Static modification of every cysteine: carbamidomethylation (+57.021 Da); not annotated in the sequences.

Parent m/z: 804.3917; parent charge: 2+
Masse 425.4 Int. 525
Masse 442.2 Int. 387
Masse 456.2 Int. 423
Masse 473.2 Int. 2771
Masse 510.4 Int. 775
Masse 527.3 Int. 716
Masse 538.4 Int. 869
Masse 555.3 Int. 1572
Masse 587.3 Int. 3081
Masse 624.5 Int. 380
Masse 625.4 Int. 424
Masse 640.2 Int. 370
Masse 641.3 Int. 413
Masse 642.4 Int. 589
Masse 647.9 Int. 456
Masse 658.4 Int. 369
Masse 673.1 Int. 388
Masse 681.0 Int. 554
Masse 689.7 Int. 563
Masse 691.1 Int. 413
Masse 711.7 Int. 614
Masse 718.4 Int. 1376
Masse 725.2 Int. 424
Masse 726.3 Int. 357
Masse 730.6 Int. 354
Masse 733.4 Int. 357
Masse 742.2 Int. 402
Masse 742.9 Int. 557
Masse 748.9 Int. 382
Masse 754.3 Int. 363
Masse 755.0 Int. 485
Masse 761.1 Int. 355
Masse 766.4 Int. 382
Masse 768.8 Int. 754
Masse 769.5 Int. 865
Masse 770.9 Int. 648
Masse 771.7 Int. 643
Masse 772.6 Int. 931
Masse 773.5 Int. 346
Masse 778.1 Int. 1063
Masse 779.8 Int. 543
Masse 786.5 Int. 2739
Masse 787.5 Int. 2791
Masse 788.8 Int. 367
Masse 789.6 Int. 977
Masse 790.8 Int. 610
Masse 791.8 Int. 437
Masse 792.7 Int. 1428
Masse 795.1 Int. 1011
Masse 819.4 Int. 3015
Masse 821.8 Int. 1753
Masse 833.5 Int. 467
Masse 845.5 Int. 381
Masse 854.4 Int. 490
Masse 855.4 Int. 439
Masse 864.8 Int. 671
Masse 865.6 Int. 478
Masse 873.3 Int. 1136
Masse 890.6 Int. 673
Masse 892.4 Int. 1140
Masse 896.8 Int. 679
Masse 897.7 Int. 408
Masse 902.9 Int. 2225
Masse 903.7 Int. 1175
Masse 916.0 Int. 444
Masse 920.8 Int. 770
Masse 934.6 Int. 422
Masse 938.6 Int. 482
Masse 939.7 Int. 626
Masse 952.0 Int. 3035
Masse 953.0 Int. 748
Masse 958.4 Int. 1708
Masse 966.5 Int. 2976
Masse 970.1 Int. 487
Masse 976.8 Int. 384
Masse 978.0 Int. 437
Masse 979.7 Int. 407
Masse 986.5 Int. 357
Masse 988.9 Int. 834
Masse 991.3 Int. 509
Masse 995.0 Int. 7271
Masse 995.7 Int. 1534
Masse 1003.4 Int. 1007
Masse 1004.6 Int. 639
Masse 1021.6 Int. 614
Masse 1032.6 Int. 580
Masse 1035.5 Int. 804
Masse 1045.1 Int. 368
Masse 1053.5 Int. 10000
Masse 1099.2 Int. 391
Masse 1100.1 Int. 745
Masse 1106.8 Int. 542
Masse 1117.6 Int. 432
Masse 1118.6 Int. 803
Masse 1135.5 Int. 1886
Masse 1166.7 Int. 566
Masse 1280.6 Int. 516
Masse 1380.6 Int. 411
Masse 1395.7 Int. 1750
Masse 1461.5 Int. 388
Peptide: VLDNISFTMNPNDK (firm, 99%)
Mods: none; Molecular formula: C69H110N18O24S; Precursor mass error: +1.7 ppm; Explained intensity: 35%; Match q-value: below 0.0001; Protein match: ABC transporter ATP-binding protein (NWMN_1303, A0A0H3KCP0); Position in protein: 334-347; Species: Staphylococcus aureus; Observed mass: 1606.769 Da
What each peak is:
b4 442.2
y4-NH3 456.2
y4 473.2
b5-NH3 538.4
b5 555.3
y5 587.3
b6-NH3 625.4
b6 642.4
y6 718.4
y7 819.4
b8 890.6
y8 966.5
b9 1021.6
y9-H2O 1035.5
y9 1053.5
b10-H2O 1117.6
b10-NH3 1118.6
b10 1135.5
y11 1280.6
y12 1395.7

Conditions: Organism of origin: Staphylococcus aureus subsp. aureus str. Newman. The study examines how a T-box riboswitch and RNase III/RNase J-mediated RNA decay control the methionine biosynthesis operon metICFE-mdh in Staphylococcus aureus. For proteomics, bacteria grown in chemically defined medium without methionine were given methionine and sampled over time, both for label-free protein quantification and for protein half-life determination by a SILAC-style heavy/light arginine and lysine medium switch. Sample conditions: strain: Newman; material: cells; medium: chemically defined medium without methionine; treatment: methionine addition after methionine deprivation; dose: 10 mM methionine; time: 60 min after methionine addition; method: Orbitrap Elite, label-free. Cleavage enzyme: trypsin. How were the ions fragmented? By CID. MS2 resolution: low (0.5 m/z tolerance).